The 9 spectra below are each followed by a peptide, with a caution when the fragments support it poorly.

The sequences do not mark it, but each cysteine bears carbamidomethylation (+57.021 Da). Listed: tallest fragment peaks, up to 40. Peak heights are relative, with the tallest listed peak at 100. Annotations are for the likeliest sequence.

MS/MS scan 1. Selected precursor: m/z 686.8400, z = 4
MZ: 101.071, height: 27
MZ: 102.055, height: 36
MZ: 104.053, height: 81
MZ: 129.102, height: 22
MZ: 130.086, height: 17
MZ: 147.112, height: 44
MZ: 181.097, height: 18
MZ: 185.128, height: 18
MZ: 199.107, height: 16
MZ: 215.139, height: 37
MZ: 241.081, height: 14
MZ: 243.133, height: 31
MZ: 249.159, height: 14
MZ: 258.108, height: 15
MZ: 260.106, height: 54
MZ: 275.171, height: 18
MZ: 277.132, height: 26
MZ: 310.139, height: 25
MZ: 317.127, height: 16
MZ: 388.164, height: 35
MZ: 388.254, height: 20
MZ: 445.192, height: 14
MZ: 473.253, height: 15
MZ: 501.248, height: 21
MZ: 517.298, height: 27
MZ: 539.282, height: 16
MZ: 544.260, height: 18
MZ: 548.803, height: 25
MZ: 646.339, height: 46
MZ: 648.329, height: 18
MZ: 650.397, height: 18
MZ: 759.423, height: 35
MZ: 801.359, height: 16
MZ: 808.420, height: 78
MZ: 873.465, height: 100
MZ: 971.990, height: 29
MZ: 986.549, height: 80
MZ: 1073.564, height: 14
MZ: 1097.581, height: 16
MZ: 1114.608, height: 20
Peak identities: 147.112: y1 +K, 808.420: y14++, 539.282: y14+++, 971.990: y17++ +PTE, 648.329: y17+++, 243.133: b2 +IE, 445.192: b4 +SD, 544.260: b5 +V, 801.359: b7 +QE, 129.102: y1-H2O, 130.086: y1-NH3, 215.139: a2, 101.071: Q immonium, 102.055: E immonium, 104.053: M immonium
Sequences that fit: {"IESDVQEPTEPEDDLDIMLGNKKK selected as M+1": "good, 90%"}
Chemical formula: C116H191N29O45S | Theoretical neutral mass: 2742.3270 Da | Protein's organism: Homo sapiens | Precursor neutral mass: 2743.331 Da (M+1 peak) | Stretches of unproven order: I1-E2, S3-D4, Q6-E7, P8-E10, P11-K23
Likely interfering peptide: AGMQLNLEELQK [z=2] - 260.106: b3, 275.171: y2, 388.164: b4, 388.254: y3, 501.248: b5, 517.298: y4, 646.339: y5, 759.423: y6, 873.465: y7, 986.549: y8, 1114.608: y9

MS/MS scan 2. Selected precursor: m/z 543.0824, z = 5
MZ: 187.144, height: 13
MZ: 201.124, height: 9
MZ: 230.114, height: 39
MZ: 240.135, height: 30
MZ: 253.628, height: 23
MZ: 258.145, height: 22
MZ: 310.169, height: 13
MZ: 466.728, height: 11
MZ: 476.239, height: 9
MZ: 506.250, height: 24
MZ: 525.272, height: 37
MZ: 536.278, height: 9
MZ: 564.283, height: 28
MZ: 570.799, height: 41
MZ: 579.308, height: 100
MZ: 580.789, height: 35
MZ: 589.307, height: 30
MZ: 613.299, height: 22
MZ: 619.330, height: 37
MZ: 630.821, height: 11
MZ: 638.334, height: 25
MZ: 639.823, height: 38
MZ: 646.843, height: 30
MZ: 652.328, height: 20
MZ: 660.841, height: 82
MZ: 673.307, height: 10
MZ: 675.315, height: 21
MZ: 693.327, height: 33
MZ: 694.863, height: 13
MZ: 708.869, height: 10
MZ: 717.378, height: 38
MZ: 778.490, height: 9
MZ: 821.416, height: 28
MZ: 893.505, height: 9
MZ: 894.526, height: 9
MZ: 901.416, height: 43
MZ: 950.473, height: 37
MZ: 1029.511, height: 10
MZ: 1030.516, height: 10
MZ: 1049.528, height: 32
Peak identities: 564.283: y4, 693.327: y5 +E, 821.416: y6 +K, 950.473: y7 +E, 1049.528: y8 +V, 525.272: y8++, 589.307: y9++ +Q, 639.823: y10++ +T, 579.308: b9++, 660.841: b10++ +Y, 717.378: b11++ +L, 258.145: y2-H2O, 675.315: y5-H2O, 466.728: y7-H2O++, 580.789: y9-NH3++, 630.821: y10-H2O++, 570.799: b9-NH3++, 652.328: b10-NH3++, 708.869: b11-NH3++, 230.114: internal-TQ
Sequences that fit: {"KKVENTRWDYLTQVEKECKEK": "good, 90%"}
Chemical formula: C118H191N33O38S | Theoretical neutral mass: 2710.3749 Da | Protein's organism: Homo sapiens | Precursor neutral mass: 2710.376 Da | Stretches of unproven order: K1-D9, C18-K21

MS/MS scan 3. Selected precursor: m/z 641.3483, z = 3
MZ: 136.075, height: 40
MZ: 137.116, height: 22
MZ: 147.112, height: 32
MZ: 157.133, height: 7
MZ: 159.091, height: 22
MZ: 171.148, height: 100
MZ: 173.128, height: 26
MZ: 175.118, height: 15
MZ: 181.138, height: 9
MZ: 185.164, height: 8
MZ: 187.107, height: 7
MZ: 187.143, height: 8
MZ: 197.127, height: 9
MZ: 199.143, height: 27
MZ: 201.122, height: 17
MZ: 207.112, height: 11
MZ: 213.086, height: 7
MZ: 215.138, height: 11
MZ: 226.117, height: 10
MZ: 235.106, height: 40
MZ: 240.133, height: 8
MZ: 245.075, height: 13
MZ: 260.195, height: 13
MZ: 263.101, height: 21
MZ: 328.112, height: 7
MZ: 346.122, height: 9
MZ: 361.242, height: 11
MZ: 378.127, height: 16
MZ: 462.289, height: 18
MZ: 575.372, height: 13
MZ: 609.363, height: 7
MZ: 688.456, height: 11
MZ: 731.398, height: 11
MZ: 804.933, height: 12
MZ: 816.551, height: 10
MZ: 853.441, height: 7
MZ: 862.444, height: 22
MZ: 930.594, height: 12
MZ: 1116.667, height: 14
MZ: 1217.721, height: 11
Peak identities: 147.112: y1 +K, 260.195: y2 +I, 361.242: y3 +T, 462.289: y4 +T, 575.372: y5 +L, 688.456: y6 +L, 816.551: y7 +K, 930.594: y8 +N, 1116.667: y9 +W, 1217.721: y10 +T, 609.363: y10++, 731.398: y12++ +DE, 804.933: y13++ +F, 862.444: y14++ +D, 199.143: b2 +VV, 853.441: y14-H2O++, 171.148: a2, 187.143: internal-LT-CO, 197.127: internal-LT-H2O, 215.138: internal-LT, 235.106: internal-DF-CO, 245.075: internal-DE, 263.101: internal-DF, 328.112: internal-DET-H2O, 346.122: internal-DET, 378.127: internal-DFD, 159.091: W immonium
Sequences that fit: {"VVDFDETWNKLLTTIK": "firm, 99%"}
Chemical formula: C89H140N20O27 | Theoretical neutral mass: 1921.0197 Da | Protein's organism: Homo sapiens | Precursor neutral mass: 1921.023 Da | Stretches of unproven order: D5-E6

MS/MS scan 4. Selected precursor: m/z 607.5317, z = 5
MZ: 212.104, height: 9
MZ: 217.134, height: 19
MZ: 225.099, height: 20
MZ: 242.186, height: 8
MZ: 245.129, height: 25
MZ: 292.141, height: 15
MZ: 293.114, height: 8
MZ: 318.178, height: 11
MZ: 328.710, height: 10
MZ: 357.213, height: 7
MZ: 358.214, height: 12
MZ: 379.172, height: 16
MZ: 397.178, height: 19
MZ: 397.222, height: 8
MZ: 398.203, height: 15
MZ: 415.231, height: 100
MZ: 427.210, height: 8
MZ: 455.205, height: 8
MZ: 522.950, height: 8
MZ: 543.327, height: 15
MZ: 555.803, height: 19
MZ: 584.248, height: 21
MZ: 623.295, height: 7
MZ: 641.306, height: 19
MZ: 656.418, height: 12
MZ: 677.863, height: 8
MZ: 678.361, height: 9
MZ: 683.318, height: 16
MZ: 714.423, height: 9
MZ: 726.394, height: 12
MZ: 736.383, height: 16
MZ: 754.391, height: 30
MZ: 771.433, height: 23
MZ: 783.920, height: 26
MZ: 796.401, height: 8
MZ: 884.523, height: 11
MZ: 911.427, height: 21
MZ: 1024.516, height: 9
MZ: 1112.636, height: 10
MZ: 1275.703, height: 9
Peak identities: 318.178: y3 +NGK, 415.231: y4 +P, 543.327: y5 +K, 656.418: y6 +L, 328.710: y6++, 771.433: y7 +D, 884.523: y8 +L, 1112.636: y10 +EV, 1275.703: y11 +Y, 783.920: y14++ +PGH, 522.950: y14+++, 225.099: b2 +HS, 641.306: b6, 754.391: b7 +L, 555.803: b10++ +KVE, 677.863: b12++ +PF, 397.222: y4-H2O, 398.203: y4-NH3, 726.394: y13-H2O++, 379.172: b4-H2O, 623.295: b6-H2O, 736.383: b7-H2O, 212.104: internal-PN, 217.134: internal-PF-CO, 242.186: internal-LK, 245.129: internal-PF, 292.141: internal-PGH, 293.114: internal-YE, 357.213: internal-KVE, 358.214: internal-PFL, 455.205: internal-PGHY, 584.248: internal-PGHYE, 683.318: internal-PGHYEV, 714.423: internal-PFLKVE, 678.361: b12++ 13C
Sequences that fit: {"HSATPFLKVEPFLPGHYEVLDLKPNGK": "firm, 99%"}
Chemical formula: C143H217N35O38 | Theoretical neutral mass: 3032.6124 Da | Protein's organism: Homo sapiens | Precursor neutral mass: 3032.622 Da | Stretches of unproven order: H1-S2, A3-F6, K8-E10, P11-F12, P14-H16, E18-V19, N25-K27

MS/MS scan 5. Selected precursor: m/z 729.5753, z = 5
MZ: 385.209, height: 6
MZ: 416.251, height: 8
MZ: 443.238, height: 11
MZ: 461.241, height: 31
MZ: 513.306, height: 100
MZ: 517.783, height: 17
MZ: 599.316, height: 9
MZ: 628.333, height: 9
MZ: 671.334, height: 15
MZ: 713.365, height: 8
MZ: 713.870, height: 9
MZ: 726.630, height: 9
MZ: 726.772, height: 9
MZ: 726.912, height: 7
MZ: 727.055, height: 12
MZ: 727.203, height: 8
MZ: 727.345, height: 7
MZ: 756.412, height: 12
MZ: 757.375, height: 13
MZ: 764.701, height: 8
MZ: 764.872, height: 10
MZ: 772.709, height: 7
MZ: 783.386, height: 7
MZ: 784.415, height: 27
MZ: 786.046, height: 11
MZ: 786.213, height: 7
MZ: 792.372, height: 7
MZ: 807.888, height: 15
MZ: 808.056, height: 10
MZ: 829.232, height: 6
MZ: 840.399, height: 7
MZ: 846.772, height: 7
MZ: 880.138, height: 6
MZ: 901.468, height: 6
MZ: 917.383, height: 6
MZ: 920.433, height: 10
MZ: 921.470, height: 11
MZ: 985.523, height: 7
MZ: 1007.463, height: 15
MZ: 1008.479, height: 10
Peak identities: 416.251: y4, 513.306: y5 +P, 628.333: y6 +D, 757.375: y7 +E, 920.433: y8 +Y, 1007.463: y9 +S, 443.238: b4, 671.334: b6 +PM, 784.415: b7 +I, 921.470: b8 +H, 461.241: b8++, 517.783: b9++ +I, 599.316: b10++ +Y, 713.365: b12++ +LD, 846.772: b23+++, 713.870: b12++ 13C
Sequences that fit: {"RTGQPMIHIYLDKETGKPKGDATVSYEDPPTAK": "good, 90%"}
Chemical formula: C160H255N43O52S | Theoretical neutral mass: 3642.8352 Da | Protein's organism: Homo sapiens | Precursor neutral mass: 3642.840 Da | Stretches of unproven order: R1-Q4, P5-M6, L11-D12, K13-T23, P30-K33

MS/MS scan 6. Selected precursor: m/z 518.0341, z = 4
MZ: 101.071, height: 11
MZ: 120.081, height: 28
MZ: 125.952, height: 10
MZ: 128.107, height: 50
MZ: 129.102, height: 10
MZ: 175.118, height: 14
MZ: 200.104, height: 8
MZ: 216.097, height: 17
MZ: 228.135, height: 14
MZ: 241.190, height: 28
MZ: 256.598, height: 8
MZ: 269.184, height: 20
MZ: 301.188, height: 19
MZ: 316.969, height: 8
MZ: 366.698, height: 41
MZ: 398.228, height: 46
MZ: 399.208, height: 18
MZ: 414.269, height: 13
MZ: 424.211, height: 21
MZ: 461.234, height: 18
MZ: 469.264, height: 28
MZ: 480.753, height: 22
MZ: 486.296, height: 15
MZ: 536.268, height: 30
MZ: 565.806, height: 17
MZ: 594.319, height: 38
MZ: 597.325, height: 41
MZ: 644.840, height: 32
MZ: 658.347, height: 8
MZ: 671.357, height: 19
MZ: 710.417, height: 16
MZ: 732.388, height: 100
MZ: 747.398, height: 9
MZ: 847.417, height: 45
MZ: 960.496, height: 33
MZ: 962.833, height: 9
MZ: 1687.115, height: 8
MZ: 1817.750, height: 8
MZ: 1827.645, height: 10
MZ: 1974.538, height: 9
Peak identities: 175.118: y1 +R, 399.208: y3 +SH, 536.268: y4 +H, 732.388: y6 +PV, 366.698: y6++, 847.417: y7 +D, 424.211: y7++, 960.496: y8 +I, 480.753: y8++, 565.806: y10++ +GI, 594.319: y11++ +G, 644.840: y12++ +T, 269.184: b2 +[Acetyl]-LL, 398.228: b3 +E, 469.264: b4 +A, 597.325: b5 +Q, 671.357: y13-H2O++, 128.107: a1, 241.190: a2, 200.104: internal-AQ, 216.097: internal-TGG, 228.135: internal-GGI, 101.071: Q immonium
Sequences that fit: {"[Acetyl]-LLEAQIATGGIIDPVHSHR": "firm, 99%"}
Chemical formula: C91H149N27O28 | Theoretical neutral mass: 2068.1065 Da | Precursor neutral mass: 2068.107 Da | Stretches of unproven order: L1-L2, I6-A7, G10-I11, P14-V15, S17-H18

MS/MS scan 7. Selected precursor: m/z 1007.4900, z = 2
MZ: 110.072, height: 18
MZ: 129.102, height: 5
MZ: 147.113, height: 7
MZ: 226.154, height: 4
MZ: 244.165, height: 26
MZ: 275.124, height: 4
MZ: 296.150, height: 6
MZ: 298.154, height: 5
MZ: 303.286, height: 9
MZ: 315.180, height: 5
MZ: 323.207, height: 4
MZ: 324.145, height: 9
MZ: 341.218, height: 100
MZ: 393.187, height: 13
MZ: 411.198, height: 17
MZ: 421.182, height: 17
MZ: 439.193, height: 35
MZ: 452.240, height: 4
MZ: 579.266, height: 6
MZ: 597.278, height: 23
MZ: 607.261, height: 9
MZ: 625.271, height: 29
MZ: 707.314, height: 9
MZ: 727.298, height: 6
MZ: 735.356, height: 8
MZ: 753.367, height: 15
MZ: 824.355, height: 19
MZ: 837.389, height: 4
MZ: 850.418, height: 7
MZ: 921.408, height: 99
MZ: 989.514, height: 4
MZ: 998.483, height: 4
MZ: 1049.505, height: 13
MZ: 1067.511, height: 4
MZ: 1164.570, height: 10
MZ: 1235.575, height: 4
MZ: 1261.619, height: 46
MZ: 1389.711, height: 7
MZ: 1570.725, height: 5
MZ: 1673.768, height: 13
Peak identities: 147.113: y1 +K, 244.165: y2 +P, 341.218: y3 +P, 1067.511: y9, 1164.570: y10 +P, 1261.619: y11 +P, 1389.711: y12 +K, 439.193: b4, 625.271: b5 +W, 753.367: b6 +K, 850.418: b7 +P, 1673.768: b14, 837.389: b14++, 129.102: y1-H2O, 226.154: y2-H2O, 323.207: y3-H2O, 1049.505: y9-H2O, 421.182: b4-H2O, 607.261: b5-H2O, 735.356: b6-H2O, 411.198: a4, 597.278: a5, 998.483: precursor-H2O++, 296.150: internal-HW-CO, 315.180: internal-WK, 324.145: internal-HW, 452.240: internal-HWK, 707.314: internal-PPPWND, 110.072: H immonium
Sequences that fit: {"ETAHWKPPPWNDVDPPK": "firm, 99%"}
Chemical formula: C94H132N24O26 | Theoretical neutral mass: 2012.9745 Da | Protein's organism: Homo sapiens | Precursor neutral mass: 2012.965 Da | Stretches of unproven order: E1-H4, P9-D14

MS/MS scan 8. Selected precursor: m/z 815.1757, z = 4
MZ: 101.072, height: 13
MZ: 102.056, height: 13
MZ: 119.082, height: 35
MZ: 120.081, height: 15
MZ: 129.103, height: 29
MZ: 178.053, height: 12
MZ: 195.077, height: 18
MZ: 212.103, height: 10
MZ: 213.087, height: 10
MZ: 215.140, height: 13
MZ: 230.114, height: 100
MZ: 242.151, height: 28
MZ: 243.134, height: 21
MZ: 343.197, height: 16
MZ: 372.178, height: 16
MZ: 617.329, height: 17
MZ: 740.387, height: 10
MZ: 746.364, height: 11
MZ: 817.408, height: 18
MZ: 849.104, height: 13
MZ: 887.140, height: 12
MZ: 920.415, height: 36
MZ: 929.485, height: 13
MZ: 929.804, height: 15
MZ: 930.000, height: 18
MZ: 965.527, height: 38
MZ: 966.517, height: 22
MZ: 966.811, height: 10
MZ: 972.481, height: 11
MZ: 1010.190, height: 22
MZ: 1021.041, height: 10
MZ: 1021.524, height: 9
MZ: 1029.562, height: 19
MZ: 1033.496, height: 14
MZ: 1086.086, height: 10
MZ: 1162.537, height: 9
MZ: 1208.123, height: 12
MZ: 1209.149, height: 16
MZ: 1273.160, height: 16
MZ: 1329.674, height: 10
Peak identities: 930.000: y16++, 965.527: y17++ +A, 1029.562: y18++ +Q, 1086.086: y19++ +L, 1208.123: y21++ +DE, 929.485: y24+++ +ELE, 972.481: y25+++ +E, 1010.190: y26+++ +L, 230.114: b2 +TQ, 343.197: b3 +L, 129.103: y1-H2O, 1021.041: y18-NH3++, 212.103: b2-H2O, 213.087: b2-NH3, 372.178: internal-LEE, 101.072: Q immonium, 102.056: E immonium
Sequences that fit: {"TQLEELEDELQATEDAKLRLEVNMQALK": "tentative, 45%", "TQLEELEDELQATEDAKLRLEVNLQAMK": "tentative, 40%"}
More than one sequence is compatible with the scan.
Precursor neutral mass: 3256.674 Da

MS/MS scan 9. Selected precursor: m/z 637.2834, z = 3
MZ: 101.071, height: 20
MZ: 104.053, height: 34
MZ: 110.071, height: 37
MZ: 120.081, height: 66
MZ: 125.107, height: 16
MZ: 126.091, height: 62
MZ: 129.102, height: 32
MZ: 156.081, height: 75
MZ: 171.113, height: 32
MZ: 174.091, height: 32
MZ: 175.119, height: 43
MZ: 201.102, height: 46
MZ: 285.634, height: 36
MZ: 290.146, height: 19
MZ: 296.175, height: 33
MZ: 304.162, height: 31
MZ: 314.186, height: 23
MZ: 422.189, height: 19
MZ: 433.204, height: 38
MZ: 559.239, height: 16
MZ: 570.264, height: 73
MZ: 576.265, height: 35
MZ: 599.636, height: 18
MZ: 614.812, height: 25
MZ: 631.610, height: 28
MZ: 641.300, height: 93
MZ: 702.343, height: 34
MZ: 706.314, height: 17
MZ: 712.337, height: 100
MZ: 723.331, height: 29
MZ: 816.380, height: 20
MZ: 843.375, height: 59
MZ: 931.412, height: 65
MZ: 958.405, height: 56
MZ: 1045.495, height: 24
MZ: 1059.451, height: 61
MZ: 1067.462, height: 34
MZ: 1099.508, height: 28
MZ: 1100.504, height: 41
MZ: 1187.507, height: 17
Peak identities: 175.119: y1 +R, 304.162: y2 +E, 433.204: y3 +E, 570.264: y4 +H, 285.634: y4++, 641.300: y5 +A, 712.337: y6 +A, 843.375: y7 +M, 422.189: y7++, 958.405: y8 +D, 1059.451: y9 +T, 1187.507: y10 +Q, 171.113: b1 +[Acetyl]-K, 576.265: b4 +FEE, 723.331: b5 +F, 1067.462: b8 +QTD, 559.239: b4-NH3, 706.314: b5-NH3, 631.610: precursor-NH3+++, 101.071: Q immonium, 104.053: M immonium, 110.071: H immonium, 120.081: F immonium
Sequences that fit: {"[Acetyl]-KFEEFQTDMAAHEER": "firm, 99%"}
Chemical formula: C82H120N22O29S | Theoretical neutral mass: 1908.8312 Da | Protein's organism: Homo sapiens | Precursor neutral mass: 1908.828 Da | Stretches of unproven order: F2-E4

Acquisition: Sampled organism(s): Homo sapiens. Peptides were produced with trypsin as the protease. Ion dissociation was performed by HCD.